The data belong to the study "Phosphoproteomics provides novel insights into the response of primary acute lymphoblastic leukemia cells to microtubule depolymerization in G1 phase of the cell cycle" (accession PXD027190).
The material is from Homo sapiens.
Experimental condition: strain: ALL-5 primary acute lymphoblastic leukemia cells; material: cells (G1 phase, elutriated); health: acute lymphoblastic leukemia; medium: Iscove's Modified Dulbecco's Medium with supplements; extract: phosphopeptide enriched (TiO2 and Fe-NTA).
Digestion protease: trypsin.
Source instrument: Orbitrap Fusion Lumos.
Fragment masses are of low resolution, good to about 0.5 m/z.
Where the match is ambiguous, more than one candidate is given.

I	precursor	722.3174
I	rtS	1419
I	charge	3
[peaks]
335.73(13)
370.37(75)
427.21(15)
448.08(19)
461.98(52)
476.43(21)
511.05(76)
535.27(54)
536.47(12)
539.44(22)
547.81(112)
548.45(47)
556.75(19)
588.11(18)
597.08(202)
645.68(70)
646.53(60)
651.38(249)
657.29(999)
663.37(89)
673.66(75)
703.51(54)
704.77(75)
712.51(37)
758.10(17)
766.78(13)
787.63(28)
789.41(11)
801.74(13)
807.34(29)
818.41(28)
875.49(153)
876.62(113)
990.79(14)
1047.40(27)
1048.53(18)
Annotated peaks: b5-H3PO4++ 370.37; b7++ 476.43; b8-H3PO4++ 511.05; y4+ 535.27; b9-H3PO4++ 539.44; b10-H3PO4++ 597.08; b10++ 645.68; b12-H3PO4++ 673.66; y7+ 818.41; y8+ 875.49; y10+ 1047.40; y10+ M+1 1048.53
Possible identities:
* (tmt)-NRLGS(ph)GGS(ph)GDGPSVSWSR: 0.99
Mods: a TMT 6/10/11-plex tag on the N-terminus, phosphorylation on S5 and phosphorylation on S8; Formula: C80[13C]4H136N27[15N]O35P2; Theoretical neutral mass: 2163.9303 Da; Error: +0.0 ppm; Matched intensity: 28%; Bonds covered: 5 of 17; Protein's organism: Homo sapiens; Observed mass: 2163.930 Da; Stretches of unproven order: N1-G7, G9-D10, P12-V14, S15-R18